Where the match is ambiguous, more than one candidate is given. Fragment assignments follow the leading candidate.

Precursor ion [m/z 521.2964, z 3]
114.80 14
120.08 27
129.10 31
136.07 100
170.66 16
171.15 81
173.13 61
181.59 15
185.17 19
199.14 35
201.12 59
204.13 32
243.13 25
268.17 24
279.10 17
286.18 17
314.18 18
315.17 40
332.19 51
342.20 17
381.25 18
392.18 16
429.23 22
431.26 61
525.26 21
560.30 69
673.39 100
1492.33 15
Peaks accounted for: y2 204.13, y3 332.19, y4 431.26, y5 560.30, y6 673.39, b2 199.14, b3 286.18, y1-H2O 129.10, y3-H2O 314.18, y3-NH3 315.17, b3-H2O 268.17, b4-H2O 381.25, a2 171.15, internal-SI-CO 173.13, internal-SI 201.12, internal-IE 243.13, internal-IID 342.20, internal-IDY 392.18, internal-SIID 429.23, immonium Y 136.07
Best candidate: VVSIIDYVIEVQGK
Certainty: 99%
Also possible: none close
Chemical formula: C72H120N16O22
Error: -5.7 ppm
Explained intensity: 86%
Backbone bonds with an ion: 7 of 13
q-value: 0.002

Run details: Digestion was done with trypsin. Fragmentation was carried out by HCD, with Orbitrap Exploris 480 as the instrument.